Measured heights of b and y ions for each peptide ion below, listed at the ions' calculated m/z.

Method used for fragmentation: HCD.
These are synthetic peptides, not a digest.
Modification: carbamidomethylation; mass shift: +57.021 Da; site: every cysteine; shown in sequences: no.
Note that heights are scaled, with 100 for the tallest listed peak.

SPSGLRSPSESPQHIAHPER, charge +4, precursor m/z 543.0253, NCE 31
175.119 8 y1
185.092 25 b2
269.640 2 y4^2
272.124 2 b3
305.159 2 y5^2
361.701 2 y6^2
362.193 4 y9^3
391.204 2 y10^3
391.711 1 b8^2
401.214 13 y3
430.230 11 y7^2
483.236 3 b14^3
494.260 1 y8^2
495.580 1 y13^3
499.749 5 b10^2
520.930 1 b15^3
538.273 12 y4
542.786 29 y9^2
576.624 2 y15^3
586.302 12 y10^2
598.331 2 b6
609.310 30 y5
614.319 4 y16^3
633.326 29 y17^3
650.823 3 y11^2
655.820 2 b13^2
662.336 100 y18^3
665.661 8 b19^3
685.363 3 b7
694.339 3 y12^2
694.687 12 y19^3
722.394 12 y6
724.350 6 b14^2
742.866 2 y13^2
786.382 2 y14^2
816.410 2 b16^2
859.453 6 y7
987.512 1 y8
998.490 3 b10
1085.522 2 b11

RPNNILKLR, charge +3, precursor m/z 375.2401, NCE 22
288.203 18 y2
416.298 73 y3
482.247 100 b4
529.382 82 y4
595.331 36 b5
708.415 9 b6

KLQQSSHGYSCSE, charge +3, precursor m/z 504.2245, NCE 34
148.060 100 y1
235.092 47 y2
242.186 7 b2
370.245 5 b3
395.123 1 y3
405.217 14 b7^2
433.728 51 b8^2
498.303 2 b4
515.259 57 b9^2
558.775 59 b10^2
638.791 15 b11^2
672.367 3 b6
682.307 7 b12^2
809.426 6 b7
866.448 4 b8
1029.511 2 b9
1116.543 2 b10

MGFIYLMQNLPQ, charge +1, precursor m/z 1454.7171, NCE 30
147.076 5 y1
189.069 5 b2
244.129 99 y2
336.138 54 b3
357.213 13 y3
449.222 42 b4
612.285 96 b5
725.369 100 b6
856.410 38 b7
984.468 28 b8
1098.511 33 b9
1211.595 46 b10

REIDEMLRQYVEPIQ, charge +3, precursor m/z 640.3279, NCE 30
147.076 47 y1
260.160 4 y2
357.213 13 y3
486.256 1 y4
514.262 7 b4
522.269 2 b8^2
586.298 4 b9^2
643.305 1 b5
667.830 10 b10^2
703.361 5 y11^2
717.364 17 b11^2
774.345 2 b6
781.885 100 b12^2
830.412 15 b13^2
886.954 61 b14^2

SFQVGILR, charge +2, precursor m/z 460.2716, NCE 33
175.119 39 y1
235.108 21 b2
288.203 18 y2
363.166 15 b3
401.287 6 y3
458.309 98 y4
557.377 84 y5
685.436 100 y6

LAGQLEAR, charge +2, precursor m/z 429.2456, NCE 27
175.119 4 y1
185.128 31 b2
242.150 4 b3
246.156 7 y2
308.674 2 y5^2
337.185 2 y6^2
370.208 4 b4
372.704 2 y7^2
375.199 13 y3
488.283 31 y4
616.341 7 y5
673.363 100 y6
744.400 45 y7

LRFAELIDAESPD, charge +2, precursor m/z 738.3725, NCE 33
231.098 100 y2
270.192 1 b2
318.130 20 y3
365.716 1 b6^2
422.258 2 b7^2
479.771 5 b8^2
488.298 1 b4
515.290 1 b9^2
617.341 7 b5
730.425 9 b6
843.509 11 b7
958.536 21 b8
1029.573 9 b9
1158.615 21 b10
1245.647 28 b11

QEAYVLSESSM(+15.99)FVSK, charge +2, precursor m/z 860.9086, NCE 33
147.113 13 y1
234.145 44 y2
258.108 76 b2
329.146 100 b3
333.213 16 y3
480.282 24 y4
492.209 34 b4
591.277 18 b5
627.317 15 y5
714.349 17 y6
801.381 35 y7
930.424 22 y8
1017.456 83 y9
1130.540 83 y10
1229.608 37 y11
1392.672 12 y12
1463.709 14 y13